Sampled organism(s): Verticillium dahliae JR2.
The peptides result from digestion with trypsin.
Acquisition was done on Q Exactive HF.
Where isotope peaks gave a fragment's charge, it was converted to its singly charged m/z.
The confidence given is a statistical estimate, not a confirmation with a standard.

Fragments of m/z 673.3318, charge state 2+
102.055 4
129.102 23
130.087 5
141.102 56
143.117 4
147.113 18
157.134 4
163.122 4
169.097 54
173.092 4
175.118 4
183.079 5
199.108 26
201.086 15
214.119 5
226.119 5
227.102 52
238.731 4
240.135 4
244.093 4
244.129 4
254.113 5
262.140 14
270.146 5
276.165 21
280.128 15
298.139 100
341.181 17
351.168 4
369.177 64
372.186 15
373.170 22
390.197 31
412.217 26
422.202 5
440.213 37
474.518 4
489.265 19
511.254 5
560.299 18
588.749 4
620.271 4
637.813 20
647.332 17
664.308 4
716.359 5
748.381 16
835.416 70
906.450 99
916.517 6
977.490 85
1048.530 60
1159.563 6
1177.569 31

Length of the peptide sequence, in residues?
Peptide length = 14 residues.

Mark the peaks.
102.055 is immonium E; 129.102 is y1-H2O; 130.087 is y1-NH3; 141.102 is a2; 147.113 is y1; 169.097 is b2; 173.092 is int(EA-CO); 199.108 is int(PE-CO); 201.086 is int(EA); 214.119 is int(AAA); 227.102 is int(PE); 244.093 is int(QD); 244.129 is y2-H2O; 262.140 is y2; 270.146 is a3; 280.128 is b3-H2O; 298.139 is b3; 341.181 is a4; 351.168 is b4-H2O; 369.177 is b4; 372.186 is y3-H2O; 373.170 is y3-NH3; 390.197 is y3; 412.217 is a5; 422.202 is b5-H2O; 440.213 is b5; 489.265 is y4; 511.254 is b6; 560.299 is y5; 637.813 is y13++; 647.332 is y6; 748.381 is y7; 835.416 is y8; 906.450 is y9; 977.490 is y10; 1048.530 is y11; 1159.563 is y12-H2O; 1177.569 is y12

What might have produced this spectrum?
APEAAASTSAVQDK 0.99

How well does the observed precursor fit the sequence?
m/z (calc) = 673.3333; error = -2.3 ppm.